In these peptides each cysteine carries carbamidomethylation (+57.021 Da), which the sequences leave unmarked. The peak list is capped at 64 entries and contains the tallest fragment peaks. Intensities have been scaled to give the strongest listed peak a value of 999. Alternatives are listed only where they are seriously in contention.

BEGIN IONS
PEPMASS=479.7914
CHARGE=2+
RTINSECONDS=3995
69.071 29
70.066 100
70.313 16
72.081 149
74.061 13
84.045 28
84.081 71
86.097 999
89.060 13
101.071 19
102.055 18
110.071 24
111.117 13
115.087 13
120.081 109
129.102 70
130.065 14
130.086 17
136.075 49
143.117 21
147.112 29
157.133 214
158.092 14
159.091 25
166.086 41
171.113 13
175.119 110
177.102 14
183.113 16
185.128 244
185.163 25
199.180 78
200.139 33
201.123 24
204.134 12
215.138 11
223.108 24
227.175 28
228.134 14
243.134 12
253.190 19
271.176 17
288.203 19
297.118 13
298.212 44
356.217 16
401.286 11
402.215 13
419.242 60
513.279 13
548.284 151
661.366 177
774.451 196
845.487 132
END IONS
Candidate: IALLEMIR
Certainty: toss-up
Alternative assignments: LALLEMIR, toss-up
Mass alone cannot separate the I and L versions.
Observed mass: 957.568 Da
Fragment ions (top candidate): imm E-H2O = 84.045 | imm L/I = 86.097 | imm E = 102.055 | a2 = 157.133 | y1-NH3 = 158.092 | y1 = 175.119 | b2 = 185.128 | int(LL-CO) = 199.180 | int(LE-CO) = 215.138 | int(LL) = 227.175 | int(LE) = 243.134 | y2-NH3 = 271.176 | y2 = 288.203 | b3 = 298.212 | int(LLE) = 356.217 | y3-NH3 = 402.215 | y3 = 419.242 | y4 = 548.284 | y5 = 661.366 | y6 = 774.451 | y7 = 845.487

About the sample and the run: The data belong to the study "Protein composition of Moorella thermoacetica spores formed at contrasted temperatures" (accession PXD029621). This one is from Moorella thermoacetica ATCC 39073. The digesting enzyme was trypsin. Peptides were fragmented with HCD and the spectra were recorded on Exactive Plus.